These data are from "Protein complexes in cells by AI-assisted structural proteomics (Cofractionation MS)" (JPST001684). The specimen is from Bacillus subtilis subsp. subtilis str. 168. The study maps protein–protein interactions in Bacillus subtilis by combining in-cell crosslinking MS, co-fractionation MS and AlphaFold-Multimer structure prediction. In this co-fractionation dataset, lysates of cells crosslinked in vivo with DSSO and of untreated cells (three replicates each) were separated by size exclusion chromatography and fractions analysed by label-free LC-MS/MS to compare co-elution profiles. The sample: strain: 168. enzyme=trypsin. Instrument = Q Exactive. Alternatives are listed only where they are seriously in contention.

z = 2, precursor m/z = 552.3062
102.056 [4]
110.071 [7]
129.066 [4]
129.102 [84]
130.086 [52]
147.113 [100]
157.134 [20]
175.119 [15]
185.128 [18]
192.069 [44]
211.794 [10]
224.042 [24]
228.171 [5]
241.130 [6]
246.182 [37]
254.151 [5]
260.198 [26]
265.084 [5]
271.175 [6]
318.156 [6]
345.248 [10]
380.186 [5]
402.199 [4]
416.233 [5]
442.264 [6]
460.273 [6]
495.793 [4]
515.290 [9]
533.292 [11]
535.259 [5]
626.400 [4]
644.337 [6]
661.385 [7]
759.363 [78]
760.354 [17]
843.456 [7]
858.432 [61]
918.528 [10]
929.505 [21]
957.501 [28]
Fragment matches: 147.113 (y1), 129.102 (y1-H2O), 759.363 (b7), 858.432 (b8), 130.086 (y1-NH3), 246.182 (y2), 957.501 (b9), 929.505 (a9), 345.248 (y3), 515.290 (b5), 460.273 (y4), 644.337 (b6), 442.264 (y4-H2O), 241.130 (b2-NH3), 380.186 (b7 2+), 228.171 (y2-H2O), 102.056 (E immonium)
Possible peptides:
1. TRSAVEDVVK, secure
Cleavages seen: 5 of 9; Source protein: Putative NAD(P)H nitroreductase YfkO (yfkO, O34475); Protein's organism: Bacillus subtilis; Order not fixed by the main ion series: T1-V5